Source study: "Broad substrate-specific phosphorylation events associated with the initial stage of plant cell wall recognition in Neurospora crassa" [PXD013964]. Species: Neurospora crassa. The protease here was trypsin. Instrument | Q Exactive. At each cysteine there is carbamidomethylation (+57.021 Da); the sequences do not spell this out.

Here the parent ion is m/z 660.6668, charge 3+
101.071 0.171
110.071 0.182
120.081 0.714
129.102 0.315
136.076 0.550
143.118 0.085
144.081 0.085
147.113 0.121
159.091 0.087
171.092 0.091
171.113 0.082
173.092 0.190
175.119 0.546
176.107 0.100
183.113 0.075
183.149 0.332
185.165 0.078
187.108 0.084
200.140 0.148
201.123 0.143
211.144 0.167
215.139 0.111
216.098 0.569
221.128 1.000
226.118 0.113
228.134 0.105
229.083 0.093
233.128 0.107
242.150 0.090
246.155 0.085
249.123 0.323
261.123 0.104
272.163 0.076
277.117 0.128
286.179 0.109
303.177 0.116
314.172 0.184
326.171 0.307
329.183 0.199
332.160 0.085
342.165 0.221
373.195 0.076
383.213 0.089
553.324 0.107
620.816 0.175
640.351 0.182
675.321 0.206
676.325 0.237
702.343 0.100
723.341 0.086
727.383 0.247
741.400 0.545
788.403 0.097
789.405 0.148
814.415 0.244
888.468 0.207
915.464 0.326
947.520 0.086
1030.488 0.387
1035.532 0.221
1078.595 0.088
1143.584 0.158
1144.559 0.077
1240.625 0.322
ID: TFTNIYPLDTSSSGLHAR
Match probability: 99%
Molecular formula: C87H134N24O29 | Calculated mass: 1978.9749 Da | Backbone bonds with an ion: 12 of 17 | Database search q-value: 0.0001 | Protein match: Glutathione synthetase (NCU06191, U9WGH7)
Assigned peaks:
101.071 0.171 <?>
110.071 0.182 <imm. H>
120.081 0.714 <imm. F>
129.102 0.315 <?>
136.076 0.550 <imm. Y>
143.118 0.085 <internal GL-CO>
144.081 0.085 <?>
147.113 0.121 <?>
159.091 0.087 <?>
171.092 0.091 <?>
171.113 0.082 <internal GL>
173.092 0.190 <?>
175.119 0.546 <y1+>
176.107 0.100 <?>
183.113 0.075 <?>
183.149 0.332 <internal PL-CO>
185.165 0.078 <?>
187.108 0.084 <?>
200.140 0.148 <internal NI-CO>
201.123 0.143 <?>
211.144 0.167 <internal PL>
215.139 0.111 <?>
216.098 0.569 <internal TN>
221.128 1.000 <a2+>
226.118 0.113 <?>
228.134 0.105 <internal NI>
229.083 0.093 <?>
233.128 0.107 <internal YP-CO>
242.150 0.090 <?>
246.155 0.085 <y2+>
249.123 0.323 <b2+>
261.123 0.104 <internal YP>
272.163 0.076 <?>
277.117 0.128 <?>
286.179 0.109 <?>
303.177 0.116 <?>
314.172 0.184 <?>
326.171 0.307 <internal PLD>
329.183 0.199 <internal TNI>
332.160 0.085 <b3-H2O+>
342.165 0.221 <?>
373.195 0.076 <?>
383.213 0.089 <y3+>
553.324 0.107 <y5+>
620.816 0.175 <y12++>
640.351 0.182 <y6+>
675.321 0.206 <?>
676.325 0.237 <?>
702.343 0.100 <y13++>
723.341 0.086 <?>
727.383 0.247 <y7+>
741.400 0.545 <?>
788.403 0.097 <?>
789.405 0.148 <?>
814.415 0.244 <y8+>
888.468 0.207 <?>
915.464 0.326 <y9+>
947.520 0.086 <?>
1030.488 0.387 <y10+>
1035.532 0.221 <?>
1078.595 0.088 <?>
1143.584 0.158 <?>
1144.559 0.077 <?>
1240.625 0.322 <y12+>